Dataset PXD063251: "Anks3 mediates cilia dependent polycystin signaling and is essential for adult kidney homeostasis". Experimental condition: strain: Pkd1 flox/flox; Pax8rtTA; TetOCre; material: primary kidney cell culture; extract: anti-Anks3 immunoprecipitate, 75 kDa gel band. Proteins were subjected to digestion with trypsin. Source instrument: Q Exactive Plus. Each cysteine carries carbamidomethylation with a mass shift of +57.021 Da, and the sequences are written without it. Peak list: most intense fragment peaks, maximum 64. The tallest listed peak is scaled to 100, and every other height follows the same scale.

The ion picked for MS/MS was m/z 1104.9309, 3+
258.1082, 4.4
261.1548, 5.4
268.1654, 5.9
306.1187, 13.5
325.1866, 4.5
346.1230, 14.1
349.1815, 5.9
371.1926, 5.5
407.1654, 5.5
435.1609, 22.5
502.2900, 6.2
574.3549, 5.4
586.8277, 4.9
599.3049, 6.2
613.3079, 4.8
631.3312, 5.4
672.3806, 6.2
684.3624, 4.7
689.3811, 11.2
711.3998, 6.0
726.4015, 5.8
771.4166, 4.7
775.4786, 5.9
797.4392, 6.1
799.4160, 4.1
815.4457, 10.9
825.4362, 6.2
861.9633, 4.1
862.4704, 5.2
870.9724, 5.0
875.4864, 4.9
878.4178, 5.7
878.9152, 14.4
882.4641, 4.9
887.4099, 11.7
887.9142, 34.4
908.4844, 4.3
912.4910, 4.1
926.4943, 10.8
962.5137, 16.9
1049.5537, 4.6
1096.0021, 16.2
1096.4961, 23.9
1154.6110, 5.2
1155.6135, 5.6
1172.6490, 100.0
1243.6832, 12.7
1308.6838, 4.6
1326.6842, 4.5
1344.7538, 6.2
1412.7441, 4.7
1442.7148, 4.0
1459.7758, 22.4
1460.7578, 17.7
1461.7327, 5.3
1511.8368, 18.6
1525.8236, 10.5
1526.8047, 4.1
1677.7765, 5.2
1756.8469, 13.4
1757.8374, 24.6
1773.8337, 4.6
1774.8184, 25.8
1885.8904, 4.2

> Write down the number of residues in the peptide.
It contains 32 residues.

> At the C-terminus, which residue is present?
K = lysine.

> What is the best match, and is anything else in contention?
STSLLELAPKPTSSINTIDTAPLSSVDSLINK
Est. probability: 0.99

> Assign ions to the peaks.
y(11) at 1172.6490, y(14) at 1459.7758, y(9) at 962.5137, y(12) at 1243.6832, y(6) at 689.3811, b(8) at 815.4457, b(15) at 1525.8236, b(5) at 502.2900, int. PLSSVD at 599.3049, y(13) at 1344.7538, b(8)-H2O at 797.4392, b(7)-H2O at 726.4015, y(11)-NH3 at 1155.6135, b(4)-H2O at 371.1926, y(5) at 574.3549, y(2) at 261.1548, b(6) at 631.3312, b(17)-NH3++ at 862.4704, b(17)++ at 870.9724, y(11)++ at 586.8277, y(8) at 875.4864, b(6)-H2O at 613.3079, y(7)-NH3 at 771.4166, b(14) at 1412.7441, b(13)-NH3 at 1308.6838, b(3)-H2O at 258.1082, b(9) at 912.4910, b(30)++ at 1526.8047, b(17)-H2O++ at 861.9633, y(14)-NH3 at 1442.7148